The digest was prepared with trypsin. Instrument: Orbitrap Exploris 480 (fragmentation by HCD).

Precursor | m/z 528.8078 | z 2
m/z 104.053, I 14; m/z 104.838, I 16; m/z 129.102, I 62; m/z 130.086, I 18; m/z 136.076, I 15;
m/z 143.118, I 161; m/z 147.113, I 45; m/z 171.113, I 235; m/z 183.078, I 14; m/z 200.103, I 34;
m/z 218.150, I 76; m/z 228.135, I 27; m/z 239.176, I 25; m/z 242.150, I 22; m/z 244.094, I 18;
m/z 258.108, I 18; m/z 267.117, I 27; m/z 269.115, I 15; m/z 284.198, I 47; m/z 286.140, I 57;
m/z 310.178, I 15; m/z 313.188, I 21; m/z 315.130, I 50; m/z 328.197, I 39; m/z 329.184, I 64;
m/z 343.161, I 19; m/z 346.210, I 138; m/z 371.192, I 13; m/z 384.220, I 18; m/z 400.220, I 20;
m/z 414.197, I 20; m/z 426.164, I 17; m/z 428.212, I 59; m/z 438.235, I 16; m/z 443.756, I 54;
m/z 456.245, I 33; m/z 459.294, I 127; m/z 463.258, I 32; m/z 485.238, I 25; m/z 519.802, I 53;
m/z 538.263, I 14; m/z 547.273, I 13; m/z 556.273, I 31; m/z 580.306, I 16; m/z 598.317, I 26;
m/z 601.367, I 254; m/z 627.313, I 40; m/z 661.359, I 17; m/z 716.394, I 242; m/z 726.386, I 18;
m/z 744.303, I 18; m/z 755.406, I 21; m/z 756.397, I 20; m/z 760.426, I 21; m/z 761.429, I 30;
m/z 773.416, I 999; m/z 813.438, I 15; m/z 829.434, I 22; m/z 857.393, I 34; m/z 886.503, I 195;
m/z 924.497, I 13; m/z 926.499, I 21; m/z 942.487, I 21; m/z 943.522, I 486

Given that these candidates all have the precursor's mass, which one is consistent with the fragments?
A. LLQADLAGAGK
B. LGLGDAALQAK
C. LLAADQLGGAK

B - LGLGDAALQAK. Count the b and y ions that match: 2 for A, 14 for B and 3 for C.

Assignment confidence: 99%
Assignments: 129.102 is y1-H2O+ | 130.086 is y1-NH3+ | 143.118 is a2+ | 147.113 is y1+ | 171.113 is b2+ | 200.103 is internal QA | 218.150 is y2+ | 228.135 is internal GLG | 242.150 is internal LQ | 244.094 is internal GDA | 258.108 is internal DAA | 284.198 is b3+ | 286.140 is internal LGD | 313.188 is internal ALQ | 315.130 is internal GDAA | 328.197 is y3-H2O+ | 329.184 is y3-NH3+ | 343.161 is internal GLGD | 346.210 is y3+ | 371.192 is internal DAAL | 438.235 is b5-H2O+ | 443.756 is y9++ | 456.245 is b5+ | 459.294 is y4+ | 463.258 is y10-H2O++ | 519.802 is p-H2O++ | 580.306 is b7-H2O+ | 598.317 is b7+ | 601.367 is y6+ | 716.394 is y7+ | 755.406 is y8-H2O+ | 756.397 is y8-NH3+ | 773.416 is y8+ | 886.503 is y9+ | 926.499 is y10-NH3+ | 943.522 is y10+